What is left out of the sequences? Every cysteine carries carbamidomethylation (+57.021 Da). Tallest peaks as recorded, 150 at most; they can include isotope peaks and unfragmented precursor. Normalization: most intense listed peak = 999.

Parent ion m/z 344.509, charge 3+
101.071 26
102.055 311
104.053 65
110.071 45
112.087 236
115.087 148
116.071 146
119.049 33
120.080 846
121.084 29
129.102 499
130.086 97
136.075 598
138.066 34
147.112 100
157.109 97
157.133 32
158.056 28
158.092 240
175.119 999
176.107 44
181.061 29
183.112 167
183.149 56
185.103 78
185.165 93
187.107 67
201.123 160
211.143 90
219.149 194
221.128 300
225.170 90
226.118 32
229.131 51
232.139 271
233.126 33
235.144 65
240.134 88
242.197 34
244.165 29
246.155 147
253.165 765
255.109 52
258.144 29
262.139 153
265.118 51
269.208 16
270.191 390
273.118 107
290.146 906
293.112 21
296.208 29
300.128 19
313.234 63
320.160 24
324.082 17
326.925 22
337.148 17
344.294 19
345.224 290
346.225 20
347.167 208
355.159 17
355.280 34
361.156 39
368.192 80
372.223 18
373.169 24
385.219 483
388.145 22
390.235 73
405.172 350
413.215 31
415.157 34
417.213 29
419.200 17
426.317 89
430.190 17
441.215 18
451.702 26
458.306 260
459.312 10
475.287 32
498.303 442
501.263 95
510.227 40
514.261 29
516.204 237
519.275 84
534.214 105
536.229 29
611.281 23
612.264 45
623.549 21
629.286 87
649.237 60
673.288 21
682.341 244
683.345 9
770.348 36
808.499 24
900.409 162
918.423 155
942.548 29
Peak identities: 175.119 y1+, 290.146 y2+, 405.172 y3+, 534.214 y4+, 649.237 y5+, 918.423 y7+, 270.191 b2+, 498.303 b4+, 157.109 y1-H2O+, 158.092 y1-NH3+, 273.118 y2-NH3+, 388.145 y3-NH3+, 516.204 y4-H2O+, 900.409 y7-H2O+, 253.165 b2-NH3+, 242.197 a2+, 355.280 a3+, 385.219 int. RID, 514.261 int. RIDE, 102.055 E immonium, 112.087 R-NH3 immonium
Likeliest peptide: IRIDEDDR
Chance of being right: 99%
Modifications: none
Chemical formula: C41H70N14O17
Calculated monoisotopic mass: 1030.5043 Da
Bond coverage: 7 of 7
Measured neutral mass: 1030.505 Da
Probable co-eluting peptide: MKPYYDGR/3 at m/z 343.83, with 232.139 y2+, 347.167 y3+, 510.227 y4+, 673.288 y5+, 770.348 y6+

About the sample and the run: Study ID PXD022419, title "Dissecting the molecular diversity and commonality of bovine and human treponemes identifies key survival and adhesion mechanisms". Sample conditions: material: cell pellet. Proteolysis was carried out with trypsin. Instrument for these spectra: Q Exactive.